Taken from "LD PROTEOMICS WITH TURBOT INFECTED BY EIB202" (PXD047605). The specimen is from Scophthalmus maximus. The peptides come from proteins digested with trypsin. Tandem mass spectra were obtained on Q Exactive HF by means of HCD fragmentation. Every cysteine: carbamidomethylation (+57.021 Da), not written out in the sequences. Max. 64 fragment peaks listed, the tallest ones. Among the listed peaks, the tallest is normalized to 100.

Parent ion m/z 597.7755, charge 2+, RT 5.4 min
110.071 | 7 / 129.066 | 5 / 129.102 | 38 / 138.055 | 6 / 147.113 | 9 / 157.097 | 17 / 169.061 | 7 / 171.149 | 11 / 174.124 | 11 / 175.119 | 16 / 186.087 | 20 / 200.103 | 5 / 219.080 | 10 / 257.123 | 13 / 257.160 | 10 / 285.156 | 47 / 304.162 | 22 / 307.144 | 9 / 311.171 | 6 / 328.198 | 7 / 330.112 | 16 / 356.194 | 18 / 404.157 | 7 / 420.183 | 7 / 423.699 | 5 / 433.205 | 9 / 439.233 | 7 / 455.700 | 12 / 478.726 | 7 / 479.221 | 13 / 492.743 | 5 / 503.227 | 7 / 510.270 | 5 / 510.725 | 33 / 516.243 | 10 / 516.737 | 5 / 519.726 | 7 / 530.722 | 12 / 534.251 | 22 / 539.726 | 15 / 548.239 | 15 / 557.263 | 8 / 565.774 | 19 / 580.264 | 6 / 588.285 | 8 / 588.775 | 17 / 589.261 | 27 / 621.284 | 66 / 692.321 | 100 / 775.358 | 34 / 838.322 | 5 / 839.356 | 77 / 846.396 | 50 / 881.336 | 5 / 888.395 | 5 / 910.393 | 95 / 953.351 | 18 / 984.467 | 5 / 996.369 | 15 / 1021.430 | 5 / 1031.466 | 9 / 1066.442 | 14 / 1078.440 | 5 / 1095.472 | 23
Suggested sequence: VGQAM(+15.99)ASTEER, probability 0.99
Modifications: oxidation on M5; Elemental formula: C46H79N15O20S; Calculated mass: 1193.5347 Da; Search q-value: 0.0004; Measured neutral mass: 1193.536 Da; Stretches of unproven order: none
Annotated peaks: 175.119 -> y1 +R, 304.162 -> y2 +E, 433.205 -> y3 +E, 534.251 -> y4 +T, 621.284 -> y5 +S, 692.321 -> y6 +A, 839.356 -> y7 +M(+15.99), 420.183 -> y7^2, 910.393 -> y8 +A, 455.700 -> y8^2, 519.726 -> y9^2 +Q, 1095.472 -> y10 +G, 548.239 -> y10^2, 157.097 -> b2 +VG, 285.156 -> b3 +Q, 356.194 -> b4 +A, 503.227 -> b5 +M(+15.99), 516.243 -> y4-H2O, 775.358 -> y7-CH4SO, 846.396 -> y8-CH4SO, 423.699 -> y8-CH4SO^2, 1021.430 -> y9-NH3, 510.725 -> y9-H2O^2, 1078.440 -> y10-NH3, 539.726 -> y10-NH3^2, 439.233 -> b5-CH4SO, 510.270 -> b6-CH4SO, 129.102 -> a2, 257.160 -> a3, 328.198 -> a4, 565.774 -> p-CH4SO^2, 588.775 -> p-H2O^2, 589.261 -> p-NH3^2, 186.087 -> int GQ, 200.103 -> int QA, 219.080 -> int AM(+15.99), 257.123 -> int GQA, 404.157 -> int GQAM(+15.99)